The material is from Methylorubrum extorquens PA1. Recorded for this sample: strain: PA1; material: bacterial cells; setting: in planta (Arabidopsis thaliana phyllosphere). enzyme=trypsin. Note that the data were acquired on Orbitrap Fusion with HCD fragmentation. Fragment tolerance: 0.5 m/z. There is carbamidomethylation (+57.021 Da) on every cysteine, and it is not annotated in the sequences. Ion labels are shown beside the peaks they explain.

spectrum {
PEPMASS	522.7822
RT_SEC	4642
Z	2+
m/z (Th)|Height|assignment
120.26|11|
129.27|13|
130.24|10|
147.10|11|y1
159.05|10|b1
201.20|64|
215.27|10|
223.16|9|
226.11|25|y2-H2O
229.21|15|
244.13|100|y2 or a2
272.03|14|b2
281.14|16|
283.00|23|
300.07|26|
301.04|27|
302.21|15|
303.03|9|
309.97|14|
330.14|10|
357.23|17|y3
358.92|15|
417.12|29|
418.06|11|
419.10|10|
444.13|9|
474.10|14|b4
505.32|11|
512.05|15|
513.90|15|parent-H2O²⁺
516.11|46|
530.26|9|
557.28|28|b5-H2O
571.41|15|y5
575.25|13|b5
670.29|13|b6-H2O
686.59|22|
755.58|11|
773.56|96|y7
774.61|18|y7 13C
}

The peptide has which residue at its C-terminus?
Lysine (K).

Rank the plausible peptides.
(+43.01)-DISDTLLPK 0.90

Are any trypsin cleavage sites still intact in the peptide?
None present.

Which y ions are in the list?
y1, y3, y5 and y7.

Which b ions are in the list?
b1, b2, b4 and b5.

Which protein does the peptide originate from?
Sulfite reductase [NADPH] hemoprotein beta-component (cysI, A9W4X6), residues 205 to 213.